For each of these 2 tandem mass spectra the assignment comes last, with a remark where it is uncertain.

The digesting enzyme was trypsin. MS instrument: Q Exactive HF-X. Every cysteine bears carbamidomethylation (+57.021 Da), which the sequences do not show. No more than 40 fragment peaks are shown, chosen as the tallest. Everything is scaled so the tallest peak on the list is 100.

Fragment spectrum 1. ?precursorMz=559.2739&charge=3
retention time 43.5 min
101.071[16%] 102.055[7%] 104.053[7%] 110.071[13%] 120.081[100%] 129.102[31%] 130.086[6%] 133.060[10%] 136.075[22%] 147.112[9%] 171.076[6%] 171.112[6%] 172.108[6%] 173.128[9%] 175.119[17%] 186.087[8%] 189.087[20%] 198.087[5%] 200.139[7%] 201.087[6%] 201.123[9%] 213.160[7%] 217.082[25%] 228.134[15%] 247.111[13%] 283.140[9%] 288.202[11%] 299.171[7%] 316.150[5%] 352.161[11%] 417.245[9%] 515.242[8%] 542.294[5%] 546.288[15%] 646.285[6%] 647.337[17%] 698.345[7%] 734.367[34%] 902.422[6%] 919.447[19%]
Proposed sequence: not identified

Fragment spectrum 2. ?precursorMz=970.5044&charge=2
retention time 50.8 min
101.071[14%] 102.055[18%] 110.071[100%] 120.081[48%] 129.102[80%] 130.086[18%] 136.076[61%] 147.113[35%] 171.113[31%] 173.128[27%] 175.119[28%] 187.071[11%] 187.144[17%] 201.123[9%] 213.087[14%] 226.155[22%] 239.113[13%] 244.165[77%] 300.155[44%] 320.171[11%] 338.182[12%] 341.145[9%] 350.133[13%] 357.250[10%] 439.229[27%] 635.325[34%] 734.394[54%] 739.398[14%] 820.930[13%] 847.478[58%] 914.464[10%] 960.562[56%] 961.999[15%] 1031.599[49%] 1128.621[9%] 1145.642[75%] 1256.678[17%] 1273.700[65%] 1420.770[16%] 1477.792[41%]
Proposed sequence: LGEYGFQNE(-18.01)LIVRYTR
Confidence: likely
Peak identities: 1145.64 is y9, 1273.70 is y10, 136.08 is imm(Y), 1031.60 is y8, 120.08 is imm(F), 300.16 is b3, 1477.79 is y12, 171.11 is b2, 175.12 is y1, 439.23 is y3, 102.06 is imm(E), 1256.68 is y10-NH3, 1420.77 is y11, 962.00 is p-NH3^2, 739.40 is y12^2, 101.07 is imm(Q), 820.93 is y13^2, 350.13 is int(GEY), 320.17 is int(RY), 187.07 is int(GE), 1128.62 is y9-NH3